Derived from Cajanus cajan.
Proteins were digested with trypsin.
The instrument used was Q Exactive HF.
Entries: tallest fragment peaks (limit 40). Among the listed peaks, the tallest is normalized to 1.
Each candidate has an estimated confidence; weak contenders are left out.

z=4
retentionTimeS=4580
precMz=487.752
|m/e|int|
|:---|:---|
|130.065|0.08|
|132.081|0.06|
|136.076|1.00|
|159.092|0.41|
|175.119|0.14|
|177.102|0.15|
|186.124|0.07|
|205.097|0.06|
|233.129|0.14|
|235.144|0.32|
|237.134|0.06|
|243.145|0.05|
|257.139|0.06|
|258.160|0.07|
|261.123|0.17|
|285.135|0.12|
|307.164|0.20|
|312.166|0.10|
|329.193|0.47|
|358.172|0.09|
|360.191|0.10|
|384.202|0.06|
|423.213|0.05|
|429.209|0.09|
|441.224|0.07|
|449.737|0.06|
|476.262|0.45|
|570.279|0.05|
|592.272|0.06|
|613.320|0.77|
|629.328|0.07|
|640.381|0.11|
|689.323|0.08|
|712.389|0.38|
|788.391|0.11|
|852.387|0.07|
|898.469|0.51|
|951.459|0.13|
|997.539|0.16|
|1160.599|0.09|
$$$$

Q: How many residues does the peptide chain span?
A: 17 residues.

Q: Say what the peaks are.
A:
immonium Y: 136.076
immonium W: 159.092
y1: 175.119
int(GK): 186.124
int(PY-CO): 233.129
a2: 235.144
int(VH): 237.134
int(GGK): 243.145
int(HF-CO): 257.139
int(PY): 261.123
int(HF): 285.135
y5^2: 307.164
y3-NH3: 312.166
y3: 329.193
int(GGKD): 358.172
int(PYV): 360.191
int(VHF): 384.202
int(WVH): 423.213
y7-NH3^2: 441.224
y7^2: 449.737
y4: 476.262
int(WVHF): 570.279
y5: 613.320
y10^2: 629.328
y6: 712.389
b8: 788.391
y7: 898.469
b9: 951.459
y8: 997.539
y9: 1160.599

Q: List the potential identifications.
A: VYGGKDAPYVWVHFPGR
Assignment confidence: near certain, 99%

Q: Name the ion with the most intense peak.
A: At m/z 136.076: immonium Y, corresponding to the immonium ion of tyrosine.

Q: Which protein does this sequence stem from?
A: Aminotransferase class I/classII large domain-containing protein (KK1_000696, A0A151SIA9), residues 400 to 416.